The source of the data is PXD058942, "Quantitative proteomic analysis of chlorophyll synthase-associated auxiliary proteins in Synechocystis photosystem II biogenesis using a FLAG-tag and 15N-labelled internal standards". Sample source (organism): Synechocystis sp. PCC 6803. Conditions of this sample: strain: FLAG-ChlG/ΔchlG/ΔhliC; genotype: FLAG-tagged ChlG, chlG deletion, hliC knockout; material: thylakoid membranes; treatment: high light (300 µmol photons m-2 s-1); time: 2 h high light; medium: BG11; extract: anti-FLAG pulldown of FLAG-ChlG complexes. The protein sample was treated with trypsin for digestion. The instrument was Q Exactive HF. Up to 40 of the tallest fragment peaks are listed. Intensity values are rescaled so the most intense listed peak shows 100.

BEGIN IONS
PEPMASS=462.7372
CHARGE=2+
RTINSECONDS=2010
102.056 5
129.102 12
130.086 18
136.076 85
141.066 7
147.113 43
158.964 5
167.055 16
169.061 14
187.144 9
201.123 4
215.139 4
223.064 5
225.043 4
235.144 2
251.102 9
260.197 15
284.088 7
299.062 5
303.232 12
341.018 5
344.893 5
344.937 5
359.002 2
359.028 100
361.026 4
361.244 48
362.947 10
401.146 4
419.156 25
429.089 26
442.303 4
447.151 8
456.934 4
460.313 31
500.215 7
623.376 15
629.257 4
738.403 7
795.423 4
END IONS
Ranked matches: {"EGDYVTIK": 0.99}
PTMs: none
Calculated mass: 923.4600 Da
Mass error: -0.2 ppm
Bonds covered: 7 of 7
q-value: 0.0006
Protein's organism: Synechocystis sp.
Neutral mass: 923.460 Da
Order not shown by the fragments: none
Peak assignments: 147.113 = y1, 260.197 = y2, 361.244 = y3, 460.313 = y4, 623.376 = y5, 738.403 = y6, 795.423 = y7, 129.102 = y1-H2O, 130.086 = y1-NH3, 442.303 = y4-H2O, 169.061 = b2-H2O, 284.088 = b3-H2O, 447.151 = b4-H2O, 102.056 = a1, 187.144 = internal TI-CO, 201.123 = internal VT, 215.139 = internal TI, 136.076 = immonium Y